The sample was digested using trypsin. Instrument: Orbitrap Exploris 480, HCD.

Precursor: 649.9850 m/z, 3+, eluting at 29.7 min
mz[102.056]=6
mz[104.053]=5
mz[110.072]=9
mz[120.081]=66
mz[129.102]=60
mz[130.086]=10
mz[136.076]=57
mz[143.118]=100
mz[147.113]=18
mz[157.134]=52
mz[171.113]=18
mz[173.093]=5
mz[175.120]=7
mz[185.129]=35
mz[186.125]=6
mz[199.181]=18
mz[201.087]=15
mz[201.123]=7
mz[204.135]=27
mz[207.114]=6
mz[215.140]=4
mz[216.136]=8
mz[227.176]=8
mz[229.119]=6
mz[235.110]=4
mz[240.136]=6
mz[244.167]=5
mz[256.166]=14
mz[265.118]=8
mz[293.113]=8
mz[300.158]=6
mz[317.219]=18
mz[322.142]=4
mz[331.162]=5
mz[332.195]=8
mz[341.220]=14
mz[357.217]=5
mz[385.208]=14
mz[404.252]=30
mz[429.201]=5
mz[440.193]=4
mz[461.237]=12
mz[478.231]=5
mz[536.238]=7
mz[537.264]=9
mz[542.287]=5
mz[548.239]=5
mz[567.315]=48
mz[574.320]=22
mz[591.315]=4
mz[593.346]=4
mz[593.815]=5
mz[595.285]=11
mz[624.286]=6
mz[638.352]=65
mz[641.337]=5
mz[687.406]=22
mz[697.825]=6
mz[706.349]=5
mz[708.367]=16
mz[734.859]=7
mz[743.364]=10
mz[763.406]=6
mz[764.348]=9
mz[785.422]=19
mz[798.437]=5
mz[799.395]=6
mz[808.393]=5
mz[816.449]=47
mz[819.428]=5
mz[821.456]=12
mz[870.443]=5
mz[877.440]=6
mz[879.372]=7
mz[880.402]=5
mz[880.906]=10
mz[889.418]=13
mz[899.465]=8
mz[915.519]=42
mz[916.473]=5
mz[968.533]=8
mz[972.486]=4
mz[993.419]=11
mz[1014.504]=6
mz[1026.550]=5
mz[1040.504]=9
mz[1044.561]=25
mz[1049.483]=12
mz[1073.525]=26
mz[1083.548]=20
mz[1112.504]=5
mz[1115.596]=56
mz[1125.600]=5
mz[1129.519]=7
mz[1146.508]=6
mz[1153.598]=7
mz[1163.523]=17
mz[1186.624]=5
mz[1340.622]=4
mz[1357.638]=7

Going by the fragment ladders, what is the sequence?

Precursor: m/z 649.9850; charge: 3+; neutral mass: 1946.933 Da.

Take water plus a proton (19.018) as the start and read the y series from the C-terminus:
y1 147.113: +128.095 = K
y2 204.135: +57.022 = G
y3 317.219: +113.084 = L/I
y4 404.252: +87.033 = S
y5 567.315: +163.063 = Y
y6 638.352: +71.037 = A
y7 785.422: +147.070 = F
y8 899.465: +114.043 = N
y10 1129.519: +230.054 = maybe D + D
y12 1357.638: +228.119 = perhaps D + L/I, or E + V (order unknown)
Remaining mass between the last y ion and MH+: 590.30 = an unread stretch

b series, N-terminal residue first, counted from a proton (1.007):
b2 171.113: +170.106 = perhaps A + V, or G + L/I (order unknown)
b(n) 591.315: +420.202 = an unread stretch
b(n) 706.349: +115.034 = D
b(n) 819.428: +113.079 = L/I
b(n) 1049.483: +230.055 = maybe D + D
b(n) 1163.523: +114.040 = N

Putting the steps together: [gap 170.106][gap 420.202]DL[gap 230.055]NFAYSLGK. This is not a full sequence. Leu and Ile weigh the same, so both are written L.

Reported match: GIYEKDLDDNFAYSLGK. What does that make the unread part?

170.106 = GI (calculated 170.106)
420.202 = YEK (calculated 420.201)
230.055 = DD (calculated 230.054)
Calculated mass 1946.926 Da; observed 1946.933 Da.

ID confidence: secure
Peak identities:
mz,ion
147.113,y1 +K
204.135,y2 +G
317.219,y3 +L
404.252,y4 +S
567.315,y5 +Y
638.352,y6 +A
785.422,y7 +F
899.465,y8 +N
1129.519,y10 +DD
1357.638,y12 +DL
743.364,y13++ +K
889.418,y15++ +YE
171.113,b2 +GI
591.315,b5 +YEK
706.349,b6 +D
819.428,b7 +L
1049.483,b9 +DD
1163.523,b10 +N
129.102,y1-H2O
130.086,y1-NH3
186.125,y2-H2O
734.859,y13-NH3++
880.906,y15-NH3++
1146.508,b10-NH3
143.118,a2
201.123,SL internal
207.114,AY-CO internal
229.119,DL internal
235.110,AY internal
265.118,YE-CO internal
293.113,YE internal
322.142,AYS internal
357.217,KDL internal
536.238,YEKD internal
102.056,Imm-E
120.081,Imm-F
136.076,Imm-Y
Another precursor seems to contribute: AIAEVEILENAK (2+, m/z 650.37): b2 185.129, b3 256.166, y3 332.195, b4 385.208, y4 461.237, y5 574.320, y6 687.406, y7 816.449, y8 915.519, b9 968.533, y9 1044.561, y10 1115.596